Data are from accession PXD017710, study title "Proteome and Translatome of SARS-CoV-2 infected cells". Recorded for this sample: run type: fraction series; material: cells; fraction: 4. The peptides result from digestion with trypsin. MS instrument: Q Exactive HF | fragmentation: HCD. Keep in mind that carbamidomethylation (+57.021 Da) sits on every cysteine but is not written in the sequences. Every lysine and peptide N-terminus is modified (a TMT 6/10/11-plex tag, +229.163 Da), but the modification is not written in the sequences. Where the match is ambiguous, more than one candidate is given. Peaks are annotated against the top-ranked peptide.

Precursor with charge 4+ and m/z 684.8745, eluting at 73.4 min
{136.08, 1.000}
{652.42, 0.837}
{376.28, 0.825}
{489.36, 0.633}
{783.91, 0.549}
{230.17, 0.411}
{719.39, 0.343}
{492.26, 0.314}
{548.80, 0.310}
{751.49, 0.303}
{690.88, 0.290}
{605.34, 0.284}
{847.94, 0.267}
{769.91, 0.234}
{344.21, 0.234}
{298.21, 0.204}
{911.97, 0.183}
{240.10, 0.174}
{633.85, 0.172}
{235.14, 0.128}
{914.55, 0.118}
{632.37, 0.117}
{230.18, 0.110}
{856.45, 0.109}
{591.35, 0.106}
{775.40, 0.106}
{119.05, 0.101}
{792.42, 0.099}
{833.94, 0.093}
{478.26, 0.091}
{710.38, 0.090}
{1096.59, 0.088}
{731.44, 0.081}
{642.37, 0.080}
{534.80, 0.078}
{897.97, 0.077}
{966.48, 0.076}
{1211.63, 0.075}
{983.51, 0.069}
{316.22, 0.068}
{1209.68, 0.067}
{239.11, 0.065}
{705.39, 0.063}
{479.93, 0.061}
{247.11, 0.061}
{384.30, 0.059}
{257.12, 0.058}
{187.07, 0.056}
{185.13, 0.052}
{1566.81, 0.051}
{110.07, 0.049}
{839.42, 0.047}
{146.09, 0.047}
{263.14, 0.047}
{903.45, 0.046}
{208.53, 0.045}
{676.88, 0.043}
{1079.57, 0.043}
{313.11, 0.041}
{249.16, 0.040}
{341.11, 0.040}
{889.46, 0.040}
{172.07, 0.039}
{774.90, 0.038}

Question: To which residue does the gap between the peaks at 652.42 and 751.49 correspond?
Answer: Taking the difference yields 99.07, in agreement with valine (V), residue mass 99.07.

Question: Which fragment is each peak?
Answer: 376.28 y1 +K, 489.36 y2 +L, 652.42 y3 +Y, 751.49 y4 +V, 914.55 y5 +Y, 344.21 b1 +N, 983.51 b6, 492.26 b6 2+, 1096.59 b7 +I, 548.80 b7 2+, 1209.68 b8 +I, 605.34 b8 2+, 633.85 b9 2+ +G, 690.88 b10 2+ +N, 719.39 b11 2+ +G, 1566.81 b12 +E, 783.91 b12 2+, 847.94 b13 2+ +Q, 911.97 b14 2+ +Q, 966.48 b6-NH3, 1079.57 b7-NH3, 710.38 b11-H2O 2+, 774.90 b12-H2O 2+, 775.40 b12-NH3 2+, 839.42 b13-NH3 2+, 903.45 b14-NH3 2+, 316.22 a1, 172.07 int. GN, 187.07 int. GE, 235.14 int. YV-CO, 257.12 int. QQ, 263.14 int. YV, 136.08 imm(Y), 230.17 tag ion

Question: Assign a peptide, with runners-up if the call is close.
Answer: NPQREEIIGNGEQQYVYLK
Assignment confidence: 0.99